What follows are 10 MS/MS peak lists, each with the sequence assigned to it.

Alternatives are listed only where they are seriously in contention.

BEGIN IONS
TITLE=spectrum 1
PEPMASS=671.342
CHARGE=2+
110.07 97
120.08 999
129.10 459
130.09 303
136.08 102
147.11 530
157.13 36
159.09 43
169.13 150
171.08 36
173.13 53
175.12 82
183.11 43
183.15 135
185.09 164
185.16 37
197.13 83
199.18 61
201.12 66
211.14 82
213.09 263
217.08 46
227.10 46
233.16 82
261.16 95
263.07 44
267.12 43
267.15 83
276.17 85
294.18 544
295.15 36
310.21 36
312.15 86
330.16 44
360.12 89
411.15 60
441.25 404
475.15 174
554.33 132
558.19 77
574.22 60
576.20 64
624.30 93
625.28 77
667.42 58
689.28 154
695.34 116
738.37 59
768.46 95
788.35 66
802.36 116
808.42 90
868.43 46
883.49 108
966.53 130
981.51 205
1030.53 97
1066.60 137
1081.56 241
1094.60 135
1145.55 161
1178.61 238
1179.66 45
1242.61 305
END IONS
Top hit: VPDM[+15.9949]DTLIFFK, very high
Monoisotopic mass: 1340.6686 Da | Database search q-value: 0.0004
Peak labels: 120.08 (immonium F) | 129.10 (y1-H2O+) | 130.09 (y1-NH3+) | 147.11 (y1+) | 169.13 (a2+) | 185.09 (int PD-CO) | 197.13 (b2+) | 213.09 (int PD) | 217.08 (int DT) | 233.16 (int IF-CO) | 261.16 (int IF) | 263.07 (int DM[+15.9949]) | 267.15 (int FF-CO) | 276.17 (y2-H2O+) | 294.18 (y2+) | 295.15 (int FF) | 312.15 (b3+) | 330.16 (int DTL) | 360.12 (int PDM[+15.9949]) | 441.25 (y3+) | 475.15 (int PDM[+15.9949]D) | 554.33 (y4+) | 574.22 (b5+) | 576.20 (int PDM[+15.9949]DT) | 667.42 (y5+) | 689.28 (int PDM[+15.9949]DTL) | 768.46 (y6+) | 788.35 (b7+) | 883.49 (y7+) | 966.53 (y8-CH4SO+) | 1030.53 (y8+) | 1081.56 (y9-CH4SO+) | 1145.55 (y9+) | 1178.61 (y10-CH4SO+) | 1242.61 (y10+)

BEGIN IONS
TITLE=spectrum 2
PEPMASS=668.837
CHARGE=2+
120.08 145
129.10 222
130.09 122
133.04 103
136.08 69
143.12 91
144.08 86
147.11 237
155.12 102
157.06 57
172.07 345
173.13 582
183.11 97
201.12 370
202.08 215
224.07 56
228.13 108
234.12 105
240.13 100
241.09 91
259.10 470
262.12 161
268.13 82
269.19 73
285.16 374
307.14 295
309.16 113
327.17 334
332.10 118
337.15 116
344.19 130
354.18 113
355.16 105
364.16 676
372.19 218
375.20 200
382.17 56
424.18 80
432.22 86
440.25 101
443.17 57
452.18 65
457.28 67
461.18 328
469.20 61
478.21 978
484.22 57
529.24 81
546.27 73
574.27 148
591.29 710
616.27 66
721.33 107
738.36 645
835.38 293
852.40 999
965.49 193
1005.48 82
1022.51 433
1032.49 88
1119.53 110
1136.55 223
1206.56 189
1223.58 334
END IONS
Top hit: ISNGLNFLNGC[+57.0215]K, very high
Monoisotopic mass: 1335.6605 Da | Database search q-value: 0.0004
Peak labels: 120.08 (immonium F) | 129.10 (y1-H2O+) | 130.09 (y1-NH3+) | 133.04 (immonium C(cam)) | 144.08 (int NG-CO) | 147.11 (y1+) | 172.07 (int NG) | 173.13 (a2+) | 183.11 (b2-H2O+) | 201.12 (b2+) | 202.08 (int SN) | 228.13 (int LN) | 234.12 (int NF-CO) | 241.09 (int SNG-H2O) | 259.10 (int SNG) | 262.12 (int NF) | 285.16 (int NGL) | 307.14 (y2+) | 332.10 (int NGC[+57.0215]) | 344.19 (a4+) | 354.18 (b4-H2O+) | 355.16 (b4-NH3+) | 364.16 (y3+) | 372.19 (b4+) | 375.20 (int LNF) | 432.22 (int GLNF) | 461.18 (y4-NH3+) | 478.21 (y4+) | 574.27 (y5-NH3+) | 591.29 (y5+) | 721.33 (y6-NH3+) | 738.36 (y6+) | 835.38 (y7-NH3+) | 852.40 (y7+) | 965.49 (y8+) | 1005.48 (y9-NH3+) | 1022.51 (y9+) | 1119.53 (y10-NH3+) | 1136.55 (y10+) | 1206.56 (y11-NH3+) | 1223.58 (y11+)

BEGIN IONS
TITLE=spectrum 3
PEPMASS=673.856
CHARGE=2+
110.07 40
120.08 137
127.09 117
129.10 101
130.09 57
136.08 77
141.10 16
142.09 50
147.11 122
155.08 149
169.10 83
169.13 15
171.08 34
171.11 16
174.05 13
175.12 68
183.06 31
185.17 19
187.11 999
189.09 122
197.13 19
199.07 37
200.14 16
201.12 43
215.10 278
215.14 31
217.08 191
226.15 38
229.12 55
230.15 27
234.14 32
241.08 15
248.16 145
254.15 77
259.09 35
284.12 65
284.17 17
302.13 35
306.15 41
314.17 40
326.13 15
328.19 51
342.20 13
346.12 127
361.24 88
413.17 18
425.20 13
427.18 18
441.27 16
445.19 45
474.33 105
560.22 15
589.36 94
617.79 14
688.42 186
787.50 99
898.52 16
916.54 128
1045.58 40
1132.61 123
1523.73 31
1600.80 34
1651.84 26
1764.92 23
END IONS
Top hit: DVSEEVVDLLTK, very high
Monoisotopic mass: 1345.6977 Da | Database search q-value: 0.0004
Peak labels: 129.10 (y1-H2O+) | 130.09 (y1-NH3+) | 147.11 (y1+) | 187.11 (a2+) | 189.09 (int SE-CO) | 197.13 (int LT-H2O) | 199.07 (int SE-H2O) | 201.12 (int EV-CO) | 215.10 (b2+) | 215.14 (int LT) | 217.08 (int SE) | 229.12 (int EV) | 230.15 (y2-H2O+) | 241.08 (int EE-H2O) | 248.16 (y2+) | 259.09 (int EE) | 284.12 (b3-H2O+) | 302.13 (b3+) | 314.17 (int VVD) | 328.19 (int EVV) | 342.20 (int DLL) | 346.12 (int SEE) | 361.24 (y3+) | 413.17 (b4-H2O+) | 441.27 (int VDLL) | 445.19 (int VSEE) | 474.33 (y4+) | 560.22 (b5+) | 589.36 (y5+) | 688.42 (y6+) | 787.50 (y7+) | 898.52 (y8-H2O+) | 916.54 (y8+) | 1045.58 (y9+) | 1132.61 (y10+)

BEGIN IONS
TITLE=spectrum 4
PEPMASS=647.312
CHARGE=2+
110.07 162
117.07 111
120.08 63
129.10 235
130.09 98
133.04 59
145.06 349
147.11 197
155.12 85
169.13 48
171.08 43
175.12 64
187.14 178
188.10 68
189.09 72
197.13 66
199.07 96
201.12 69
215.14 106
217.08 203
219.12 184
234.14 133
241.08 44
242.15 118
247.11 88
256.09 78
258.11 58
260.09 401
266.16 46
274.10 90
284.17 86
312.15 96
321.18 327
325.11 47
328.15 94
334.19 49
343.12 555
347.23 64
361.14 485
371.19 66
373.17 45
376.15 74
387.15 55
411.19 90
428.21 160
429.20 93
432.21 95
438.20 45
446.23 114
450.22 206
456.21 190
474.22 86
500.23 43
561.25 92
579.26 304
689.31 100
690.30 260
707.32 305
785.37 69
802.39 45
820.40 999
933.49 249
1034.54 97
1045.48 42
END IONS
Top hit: SGDTILQEESSK, very high
Monoisotopic mass: 1292.6096 Da | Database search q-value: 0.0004
Peak labels: 117.07 (a2+) | 129.10 (y1-H2O+) | 130.09 (y1-NH3+) | 145.06 (b2+) | 147.11 (y1+) | 187.14 (int TI-CO) | 189.09 (int DT-CO) | 197.13 (int TI-H2O) | 199.07 (int DT-H2O) | 215.14 (int TI) | 217.08 (int DT) | 234.14 (y2+) | 242.15 (int LQ) | 256.09 (int GDT-H2O) | 258.11 (int QE) | 260.09 (b3+) | 274.10 (int GDT) | 321.18 (y3+) | 343.12 (b4-H2O+) | 361.14 (b4+) | 371.19 (int LQE) | 387.15 (int QEE) | 432.21 (y4-H2O+) | 446.23 (a5+) | 450.22 (y4+) | 456.21 (b5-H2O+) | 474.22 (b5+) | 500.23 (int LQEE) | 561.25 (y5-H2O+) | 579.26 (y5+) | 689.31 (y6-H2O+) | 690.30 (y6-NH3+) | 707.32 (y6+) | 802.39 (y7-H2O+) | 820.40 (y7+) | 933.49 (y8+) | 1034.54 (y9+)

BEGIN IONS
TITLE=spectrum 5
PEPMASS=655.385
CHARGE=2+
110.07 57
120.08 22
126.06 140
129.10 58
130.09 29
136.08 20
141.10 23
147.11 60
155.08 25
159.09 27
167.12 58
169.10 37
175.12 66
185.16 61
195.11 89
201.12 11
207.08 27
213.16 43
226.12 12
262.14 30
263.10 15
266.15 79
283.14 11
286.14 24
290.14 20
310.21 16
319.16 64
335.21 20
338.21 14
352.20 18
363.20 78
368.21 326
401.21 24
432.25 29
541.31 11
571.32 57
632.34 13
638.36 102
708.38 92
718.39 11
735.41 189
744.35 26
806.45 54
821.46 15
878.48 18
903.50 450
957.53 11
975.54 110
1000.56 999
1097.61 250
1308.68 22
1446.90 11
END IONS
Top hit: VLPPPAPPTAPPR, very high
Monoisotopic mass: 1308.7554 Da | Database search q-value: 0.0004
Peak labels: 141.10 (int PA-CO) | 167.12 (int PP-CO) | 169.10 (int PA) | 175.12 (y1+) | 185.16 (a2+) | 195.11 (int PP) | 213.16 (b2+) | 266.15 (int PPA) | 310.21 (b3+) | 352.20 (y3-NH3+) | 363.20 (int PPPA) | 368.21 (y7++) | 541.31 (y5+) | 638.36 (y6+) | 718.39 (y7-NH3+) | 735.41 (y7+) | 806.45 (y8+) | 903.50 (y9+) | 1000.56 (y10+) | 1097.61 (y11+)

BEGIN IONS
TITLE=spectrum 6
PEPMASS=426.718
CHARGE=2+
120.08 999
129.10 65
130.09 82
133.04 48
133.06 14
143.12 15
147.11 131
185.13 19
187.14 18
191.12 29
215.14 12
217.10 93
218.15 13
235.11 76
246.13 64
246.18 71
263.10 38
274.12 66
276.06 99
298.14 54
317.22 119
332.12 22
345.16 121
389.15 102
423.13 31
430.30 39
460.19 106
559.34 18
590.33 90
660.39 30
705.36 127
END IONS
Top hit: FDC[+57.0215]IAVK, very high
Monoisotopic mass: 851.4211 Da | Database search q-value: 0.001
Peak labels: 120.08 (immonium F) | 129.10 (y1-H2O+) | 130.09 (y1-NH3+) | 133.04 (immonium C(cam)) | 147.11 (y1+) | 185.13 (int IA) | 235.11 (a2+) | 246.13 (int C[+57.0215]I-CO) | 246.18 (y2+) | 263.10 (b2+) | 274.12 (int C[+57.0215]I) | 276.06 (int DC[+57.0215]) | 317.22 (y3+) | 345.16 (int C[+57.0215]IA) | 389.15 (int DC[+57.0215]I) | 423.13 (b3+) | 430.30 (y4+) | 460.19 (int DC[+57.0215]IA) | 590.33 (y5+) | 705.36 (y6+)

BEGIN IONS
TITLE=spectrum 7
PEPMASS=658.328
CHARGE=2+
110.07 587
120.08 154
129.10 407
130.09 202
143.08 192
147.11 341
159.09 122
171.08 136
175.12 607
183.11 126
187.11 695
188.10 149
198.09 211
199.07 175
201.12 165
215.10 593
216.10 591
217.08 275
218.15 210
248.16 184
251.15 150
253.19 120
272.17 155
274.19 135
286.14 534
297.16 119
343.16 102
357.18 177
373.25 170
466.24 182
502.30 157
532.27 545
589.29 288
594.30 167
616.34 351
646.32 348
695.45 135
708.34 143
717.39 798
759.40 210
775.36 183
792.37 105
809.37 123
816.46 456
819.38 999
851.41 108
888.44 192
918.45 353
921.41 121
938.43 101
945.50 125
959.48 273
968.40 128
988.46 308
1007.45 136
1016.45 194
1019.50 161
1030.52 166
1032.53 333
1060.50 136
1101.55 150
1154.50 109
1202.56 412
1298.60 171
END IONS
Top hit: DVAAAEINPSSNK, very high
Monoisotopic mass: 1314.6416 Da | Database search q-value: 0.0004
Peak labels: 129.10 (y1-H2O+) | 130.09 (y1-NH3+) | 147.11 (y1+) | 187.11 (a2+) | 215.10 (b2+) | 286.14 (b3+) | 343.16 (int AAAE) | 357.18 (b4+) | 532.27 (y5+) | 646.32 (y6+) | 759.40 (y7+) | 888.44 (y8+) | 959.48 (y9+) | 1030.52 (y10+) | 1101.55 (y11+)

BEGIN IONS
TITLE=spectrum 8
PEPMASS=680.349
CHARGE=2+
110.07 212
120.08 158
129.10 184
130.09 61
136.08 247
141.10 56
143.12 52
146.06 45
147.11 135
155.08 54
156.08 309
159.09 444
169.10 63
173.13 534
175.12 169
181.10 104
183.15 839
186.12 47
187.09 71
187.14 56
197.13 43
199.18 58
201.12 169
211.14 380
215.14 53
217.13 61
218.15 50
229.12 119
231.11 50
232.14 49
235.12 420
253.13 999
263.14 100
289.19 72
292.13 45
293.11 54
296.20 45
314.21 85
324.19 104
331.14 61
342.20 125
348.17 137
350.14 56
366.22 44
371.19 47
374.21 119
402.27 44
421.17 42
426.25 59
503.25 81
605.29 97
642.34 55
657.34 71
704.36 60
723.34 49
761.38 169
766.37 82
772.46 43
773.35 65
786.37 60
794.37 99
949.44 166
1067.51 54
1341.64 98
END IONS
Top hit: SGWEQLQELAAK, high
Monoisotopic mass: 1358.6830 Da | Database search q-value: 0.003
Peak labels: 129.10 (y1-H2O+) | 130.09 (y1-NH3+) | 147.11 (y1+) | 159.09 (immonium W) | 201.12 (y2-NH3+) | 218.15 (y2+) | 289.19 (y3+) | 331.14 (b3+) | 402.27 (y4+) | 772.46 (y7+)

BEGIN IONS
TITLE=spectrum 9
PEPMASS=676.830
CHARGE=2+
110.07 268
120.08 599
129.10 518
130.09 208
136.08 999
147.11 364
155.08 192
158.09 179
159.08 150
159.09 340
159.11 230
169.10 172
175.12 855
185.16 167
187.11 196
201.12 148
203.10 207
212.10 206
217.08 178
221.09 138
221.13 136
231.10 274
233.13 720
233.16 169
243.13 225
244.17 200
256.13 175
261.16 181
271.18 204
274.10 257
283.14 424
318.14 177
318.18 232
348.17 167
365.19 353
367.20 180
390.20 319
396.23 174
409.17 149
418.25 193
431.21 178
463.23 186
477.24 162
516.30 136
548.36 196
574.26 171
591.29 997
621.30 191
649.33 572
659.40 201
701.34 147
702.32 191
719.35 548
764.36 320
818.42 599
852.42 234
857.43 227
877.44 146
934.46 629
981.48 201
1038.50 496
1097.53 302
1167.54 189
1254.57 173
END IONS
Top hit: TGPYGLDGPQGYK, very high
Monoisotopic mass: 1351.6408 Da | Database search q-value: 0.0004
Peak labels: 129.10 (y1-H2O+) | 130.09 (y1-NH3+) | 136.08 (immonium Y) | 147.11 (y1+) | 159.08 (b2+) | 256.13 (b3+) | 283.14 (int GPQ) | 318.14 (int GPY) | 367.20 (y3+) | 649.33 (y6+) | 764.36 (y7+) | 877.44 (y8+) | 934.46 (y9+) | 1097.53 (y10+)

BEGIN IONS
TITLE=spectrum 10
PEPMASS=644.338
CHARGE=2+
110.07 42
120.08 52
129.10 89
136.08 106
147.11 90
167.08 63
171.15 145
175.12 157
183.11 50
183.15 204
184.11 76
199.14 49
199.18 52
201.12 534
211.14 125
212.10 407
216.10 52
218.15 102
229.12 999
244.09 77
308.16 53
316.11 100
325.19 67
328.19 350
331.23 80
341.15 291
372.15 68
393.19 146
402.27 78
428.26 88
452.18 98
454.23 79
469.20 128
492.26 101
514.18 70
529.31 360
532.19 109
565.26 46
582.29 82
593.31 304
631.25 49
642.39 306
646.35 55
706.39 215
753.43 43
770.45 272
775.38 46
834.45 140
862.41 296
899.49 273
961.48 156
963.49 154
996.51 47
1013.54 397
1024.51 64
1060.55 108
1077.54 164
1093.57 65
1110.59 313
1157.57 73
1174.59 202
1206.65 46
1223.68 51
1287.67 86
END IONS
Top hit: LPNEQLTVAM[+15.9949]R, very high
Monoisotopic mass: 1286.6653 Da | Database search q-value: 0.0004
Peak labels: 175.12 (y1+) | 183.15 (a2+) | 211.14 (b2+) | 308.16 (b3-NH3+) | 325.19 (b3+) | 341.15 (int PNE) | 372.15 (int NEQ) | 393.19 (y3+) | 428.26 (y4-CH4SO+) | 454.23 (b4+) | 469.20 (int PNEQ) | 492.26 (y4+) | 529.31 (y5-CH4SO+) | 565.26 (b5-NH3+) | 582.29 (b5+) | 593.31 (y5+) | 642.39 (y6-CH4SO+) | 706.39 (y6+) | 770.45 (y7-CH4SO+) | 834.45 (y7+) | 899.49 (y8-CH4SO+) | 963.49 (y8+) | 1013.54 (y9-CH4SO+) | 1077.54 (y9+) | 1110.59 (y10-CH4SO+) | 1157.57 (y10-NH3+) | 1174.59 (y10+) | 1287.67 (precursor+)

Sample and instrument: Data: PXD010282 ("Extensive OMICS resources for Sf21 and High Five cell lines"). Species in the dataset: Spodoptera frugiperda and Trichoplusia ni. The proteins had been digested by trypsin. Fragments with a clear isotope pattern were recalculated as singly charged ions.